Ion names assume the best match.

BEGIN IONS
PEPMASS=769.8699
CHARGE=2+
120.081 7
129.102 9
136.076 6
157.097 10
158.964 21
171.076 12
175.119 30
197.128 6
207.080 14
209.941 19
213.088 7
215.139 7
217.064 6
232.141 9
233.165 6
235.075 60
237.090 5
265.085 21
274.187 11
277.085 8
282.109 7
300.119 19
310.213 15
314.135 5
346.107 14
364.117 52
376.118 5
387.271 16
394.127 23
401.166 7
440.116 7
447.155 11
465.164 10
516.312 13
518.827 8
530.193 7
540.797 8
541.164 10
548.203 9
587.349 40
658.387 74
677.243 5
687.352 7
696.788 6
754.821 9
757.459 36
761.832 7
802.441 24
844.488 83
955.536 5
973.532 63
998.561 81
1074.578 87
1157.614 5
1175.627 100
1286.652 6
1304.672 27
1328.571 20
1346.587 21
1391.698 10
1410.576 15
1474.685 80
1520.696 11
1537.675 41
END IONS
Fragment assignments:
m/z 175.119: y1 +R
m/z 274.187: y2 +V
m/z 387.271: y3 +I
m/z 516.312: y4 +E
m/z 587.349: y5 +A
m/z 658.387: y6 +A
m/z 757.459: y7 +V
m/z 844.488: y8 +S
m/z 973.532: y9 +E
m/z 1074.578: y10 +T
m/z 1175.627: y11 +T
m/z 1304.672: y12 +E
m/z 1391.698: y13 +S
m/z 235.075: b2 +M(ox)S
m/z 364.117: b3 +E
m/z 465.164: b4 +T
m/z 1157.614: y11-H2O
m/z 1286.652: y12-H2O
m/z 687.352: y13-H2O^2
m/z 171.076: b2-CH4SO
m/z 217.064: b2-H2O
m/z 300.119: b3-CH4SO
m/z 346.107: b3-H2O
m/z 401.166: b4-CH4SO
m/z 447.155: b4-H2O
m/z 548.203: b5-H2O
m/z 677.243: b6-H2O
m/z 207.080: a2
Peptide: M(ox)SETTESVAAEIVR [99%]
Modifications: oxidation on M1; Elemental formula: C62H107N17O26S; Calculated monoisotopic mass: 1537.7294 Da; Precursor error: -2.7 ppm; Matched intensity: 60%; Backbone bonds with an ion: 13 of 13; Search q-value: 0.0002; From protein: Nucleotide-binding protein related to universal stress protein UspA (NVIE_019870, A0A060HL67); Taxon: Nitrososphaera viennensis; Measured neutral mass: 1537.725 Da

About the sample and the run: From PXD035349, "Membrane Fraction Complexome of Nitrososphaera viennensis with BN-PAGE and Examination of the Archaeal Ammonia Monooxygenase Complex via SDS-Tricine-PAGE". Material from Nitrososphaera viennensis EN76 was analysed. Recorded for this sample: strain: EN76; material: membrane fraction; medium: freshwater medium with ammonium chloride and pyruvate; setting: continuous bioreactor culture; extract: n-dodecyl-beta-D-maltoside solubilised membrane proteins, gel bands. The proteins had been digested by trypsin. Tandem mass spectra were obtained on Q Exactive HF. These are deconvoluted peaks, so an ion of higher charge, the precursor included, can appear at its 1+ m/z.